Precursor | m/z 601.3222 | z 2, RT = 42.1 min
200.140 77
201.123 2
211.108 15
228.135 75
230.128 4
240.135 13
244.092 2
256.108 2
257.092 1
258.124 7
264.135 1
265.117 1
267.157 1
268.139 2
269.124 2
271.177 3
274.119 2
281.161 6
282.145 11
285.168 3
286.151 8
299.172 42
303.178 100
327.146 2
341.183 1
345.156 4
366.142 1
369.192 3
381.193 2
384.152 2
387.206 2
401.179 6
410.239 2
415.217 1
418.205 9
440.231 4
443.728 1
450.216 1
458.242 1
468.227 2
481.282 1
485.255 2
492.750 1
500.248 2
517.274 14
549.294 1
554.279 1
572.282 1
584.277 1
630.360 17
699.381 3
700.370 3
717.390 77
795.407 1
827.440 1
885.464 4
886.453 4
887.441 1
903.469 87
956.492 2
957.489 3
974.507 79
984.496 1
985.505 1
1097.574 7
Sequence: NLAWSLVDQR
Confidence: very high, 99%
Modifications: none
Precursor mass error: +3.9 ppm
Backbone bonds with an ion: 7 of 9
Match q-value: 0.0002
Precursor neutral mass: 1200.630 Da
Order not fixed by the main ion series: N1-L2, Q9-R10
Fragment matches:
a2: 200.14
int. SL: 201.12
b2-NH3: 211.11
b2: 228.14
int. AW-CO: 230.13
int. DQ: 244.09
int. WS-H2O: 256.11
int. AW: 258.12
a3: 271.18
int. WS: 274.12
b3-H2O: 281.16
b3-NH3: 282.15
y2-H2O: 285.17
y2-NH3: 286.15
b3: 299.17
y2: 303.18
int. AWS-H2O: 327.15
int. AWS: 345.16
int. WSL-H2O: 369.19
int. WSL: 387.21
y3-NH3: 401.18
int. SLVD: 415.22
y3: 418.21
y7-NH3 2+: 443.73
int. LAWS: 458.24
b4-NH3: 468.23
b4: 485.26
y4-NH3: 500.25
y4: 517.27
b5-H2O: 554.28
b5: 572.28
y5: 630.36
y6-H2O: 699.38
y6-NH3: 700.37
y6: 717.39
y7-H2O: 885.46
y7-NH3: 886.45
y7: 903.47
y8-H2O: 956.49
y8-NH3: 957.49
y8: 974.51

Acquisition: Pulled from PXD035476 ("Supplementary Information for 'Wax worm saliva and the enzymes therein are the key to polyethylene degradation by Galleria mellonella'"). Sample from Galleria mellonella. Proteolytic enzyme: trypsin. What were the spectra measured on? Q Exactive HF.